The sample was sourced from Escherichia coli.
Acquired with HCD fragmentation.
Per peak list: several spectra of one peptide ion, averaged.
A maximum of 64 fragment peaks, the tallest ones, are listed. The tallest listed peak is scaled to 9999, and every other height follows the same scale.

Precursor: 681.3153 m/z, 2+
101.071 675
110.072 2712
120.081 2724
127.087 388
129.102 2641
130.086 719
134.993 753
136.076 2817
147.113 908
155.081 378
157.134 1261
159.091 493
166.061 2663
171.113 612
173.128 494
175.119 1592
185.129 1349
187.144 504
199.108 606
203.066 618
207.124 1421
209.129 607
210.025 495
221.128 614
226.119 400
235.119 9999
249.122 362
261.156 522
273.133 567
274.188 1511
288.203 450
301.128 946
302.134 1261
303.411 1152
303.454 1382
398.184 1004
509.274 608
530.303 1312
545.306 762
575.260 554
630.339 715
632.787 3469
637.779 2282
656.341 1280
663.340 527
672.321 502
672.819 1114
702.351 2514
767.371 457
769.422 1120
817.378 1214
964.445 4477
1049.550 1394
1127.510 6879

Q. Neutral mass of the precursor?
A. First m/z − 1.00728, then × 2: 1360.616 Da.

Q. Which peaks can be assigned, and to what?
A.
m/z 175.12: y1 +R
m/z 288.20: y2 +L
m/z 530.30: y4 +NQ
m/z 702.35: y6 +GD
m/z 817.38: y7 +D
m/z 964.45: y8 +F
m/z 1127.51: y9 +Y
m/z 632.79: y10^2 +H
m/z 235.12: b2 +PH
m/z 398.18: b3 +Y
m/z 207.12: a2
m/z 273.13: internal-HY-CO
m/z 301.13: internal-HY
m/z 101.07: Imm-Q
m/z 110.07: Imm-H
m/z 120.08: Imm-F
m/z 136.08: Imm-Y

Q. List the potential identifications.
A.
1) PHYFDGDNQLR	0.99

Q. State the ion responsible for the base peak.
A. m/z 235.119 corresponds to b2, i.e. the first 2 residues (PH), charge 1+.

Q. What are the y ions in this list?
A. y1, y2, y4, y6, y7, y8, y9 and y10.